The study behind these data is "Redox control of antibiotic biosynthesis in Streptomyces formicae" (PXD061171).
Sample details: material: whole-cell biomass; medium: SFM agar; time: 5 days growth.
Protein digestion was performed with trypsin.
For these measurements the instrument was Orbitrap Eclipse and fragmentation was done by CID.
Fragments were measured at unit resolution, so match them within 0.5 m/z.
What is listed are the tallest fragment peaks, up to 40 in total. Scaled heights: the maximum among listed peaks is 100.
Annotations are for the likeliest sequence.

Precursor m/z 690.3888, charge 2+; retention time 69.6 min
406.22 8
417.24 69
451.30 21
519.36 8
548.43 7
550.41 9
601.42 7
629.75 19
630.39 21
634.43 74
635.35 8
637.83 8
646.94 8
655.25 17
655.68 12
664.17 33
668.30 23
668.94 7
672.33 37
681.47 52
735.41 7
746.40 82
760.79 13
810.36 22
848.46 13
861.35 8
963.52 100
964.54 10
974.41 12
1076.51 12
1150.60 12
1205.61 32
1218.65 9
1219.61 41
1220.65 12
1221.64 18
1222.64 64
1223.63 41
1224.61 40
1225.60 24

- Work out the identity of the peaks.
  y3 +LER = 417.24 | y6 +TLD = 746.40 | y7 +D = 861.35 | y8 +L = 974.41 | b1 +[+304.2071]-T = 406.22 | b2 +L = 519.36 | b3 +D = 634.43 | b4 +T = 735.41 | b5 +L = 848.46 | b6 +D = 963.52 | b7 +L = 1076.51 | b8 +E = 1205.61 | parent-H2O^2 = 681.47 | b3 M+1 = 635.35 | b6 M+1 = 964.54

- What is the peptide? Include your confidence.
  [+304.2071]-TLDTLDLER
ID confidence: 99%

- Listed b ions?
  b1, b2, b3, b4, b5, b6, b7 and b8.

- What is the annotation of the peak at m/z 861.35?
  For m/z 861.35, the assignment is y7: the last 7 residues (DTLDLER), charge 1+.